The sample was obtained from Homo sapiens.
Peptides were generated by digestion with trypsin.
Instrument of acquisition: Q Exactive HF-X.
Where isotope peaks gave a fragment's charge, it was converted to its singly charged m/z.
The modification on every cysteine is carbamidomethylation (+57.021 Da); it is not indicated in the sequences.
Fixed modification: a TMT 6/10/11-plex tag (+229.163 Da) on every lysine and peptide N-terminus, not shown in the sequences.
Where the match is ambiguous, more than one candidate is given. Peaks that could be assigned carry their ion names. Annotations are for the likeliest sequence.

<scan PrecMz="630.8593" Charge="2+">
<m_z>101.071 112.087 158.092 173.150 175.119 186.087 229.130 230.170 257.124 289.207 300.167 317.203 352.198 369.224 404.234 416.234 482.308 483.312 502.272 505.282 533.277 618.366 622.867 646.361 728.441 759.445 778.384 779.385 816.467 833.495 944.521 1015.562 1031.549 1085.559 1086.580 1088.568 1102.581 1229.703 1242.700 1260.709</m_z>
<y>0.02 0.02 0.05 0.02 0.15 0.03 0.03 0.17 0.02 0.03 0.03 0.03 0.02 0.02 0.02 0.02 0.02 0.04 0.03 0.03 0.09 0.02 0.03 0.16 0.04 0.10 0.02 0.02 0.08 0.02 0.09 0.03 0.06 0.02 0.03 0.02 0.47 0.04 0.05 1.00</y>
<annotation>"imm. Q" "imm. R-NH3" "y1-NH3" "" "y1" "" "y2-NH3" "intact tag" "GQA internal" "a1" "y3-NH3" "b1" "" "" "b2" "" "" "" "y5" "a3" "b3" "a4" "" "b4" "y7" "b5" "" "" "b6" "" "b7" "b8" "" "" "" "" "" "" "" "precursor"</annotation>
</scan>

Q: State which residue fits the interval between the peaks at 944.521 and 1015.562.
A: The gap equals 71.041 and corresponds to alanine (A), which has a residue mass of 71.037.

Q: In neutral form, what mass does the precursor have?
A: Neutral mass: 1259.704 Da; formula: (m/z − 1.00728) × 2.

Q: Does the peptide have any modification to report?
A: None.

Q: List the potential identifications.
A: SSELLGQAAR
How sure: 99%

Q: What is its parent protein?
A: BLOC-1-related complex subunit 7 (BORCS7, Q96B45), residues 45 to 54.